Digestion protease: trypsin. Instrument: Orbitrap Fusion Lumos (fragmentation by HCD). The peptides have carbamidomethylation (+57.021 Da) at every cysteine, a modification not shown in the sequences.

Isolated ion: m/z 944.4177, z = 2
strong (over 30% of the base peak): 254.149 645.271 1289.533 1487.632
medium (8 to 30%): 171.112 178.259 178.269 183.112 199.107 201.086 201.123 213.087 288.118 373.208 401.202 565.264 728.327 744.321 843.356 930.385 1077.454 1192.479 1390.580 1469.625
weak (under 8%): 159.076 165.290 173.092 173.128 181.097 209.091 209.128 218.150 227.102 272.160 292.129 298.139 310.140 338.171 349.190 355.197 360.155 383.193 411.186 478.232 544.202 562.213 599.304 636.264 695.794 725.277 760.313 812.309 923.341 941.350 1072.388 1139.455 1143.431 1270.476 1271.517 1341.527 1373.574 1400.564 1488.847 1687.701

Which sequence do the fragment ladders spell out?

The precursor sits at m/z 944.4177 with charge 2+, so the neutral mass is 1886.821 Da.

We read the y series from the C-terminus, starting from water plus a proton (19.018):
y2 218.150: +199.132 = possibly A + K (order not shown)
y3 349.190: +131.040 = M
y4 478.232: +129.042 = E
y5 565.264: +87.032 = S
y6 728.327: +163.063 = Y
y7 843.356: +115.029 = D
y8 930.385: +87.029 = S
y9 1077.454: +147.069 = F
y10 1192.479: +115.025 = D
y11 1289.533: +97.054 = P
y12 1390.580: +101.047 = T
y13 1487.632: +97.052 = P
y15 1687.701: +200.069 = possibly A + E (order not shown)
Taking the last y ion from MH+ leaves 200.13 = possibly L/I + S, or T + V (order not shown)

b ladder, read from the N-terminal end, beginning with a proton (1.007):
b2 201.123: +200.116 = possibly L/I + S, or T + V (order not shown)
b3 272.160: +71.037 = A
b4 401.202: +129.042 = E
b6 599.304: +198.102 = possibly P + T (order not shown)

Combined: (200.116 Da)AEPTPDFSDYSEM(199.132 Da). These steps give only the mass of each gap.

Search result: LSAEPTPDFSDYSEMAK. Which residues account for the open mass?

LS accounts for the 200.116 gap (calc. 200.116).
AK accounts for the 199.132 gap (calc. 199.132).
Total: 1886.824 Da calculated, 1886.821 Da from the precursor.

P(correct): 0.99
Identified fragments:
159.076,internal-SA
171.112,internal-PT-CO
173.092,internal-AE-CO
173.128,a2+
181.097,internal-PT-H2O
183.112,b2-H2O+
199.107,internal-PT
201.086,internal-AE
201.123,b2+
209.091,internal-EP-H2O
213.087,internal-PD
218.150,y2+
227.102,internal-EP
254.149,b3-H2O+
272.160,b3+
288.118,internal-SAE
298.139,internal-AEP
349.190,y3+
360.155,internal-PDF
373.208,a4+
383.193,b4-H2O+
401.202,b4+
411.186,internal-PTPD
478.232,y4+
562.213,internal-PDFSD
565.264,y5+
599.304,b6+
636.264,y11-H2O++
645.271,y11++
695.794,y12++
725.277,internal-PDFSDY
728.327,y6+
744.321,y13++
843.356,y7+
930.385,y8+
1077.454,y9+
1192.479,y10+
1271.517,y11-H2O+
1289.533,y11+
1390.580,y12+
1469.625,y13-H2O+
1487.632,y13+
1687.701,y15+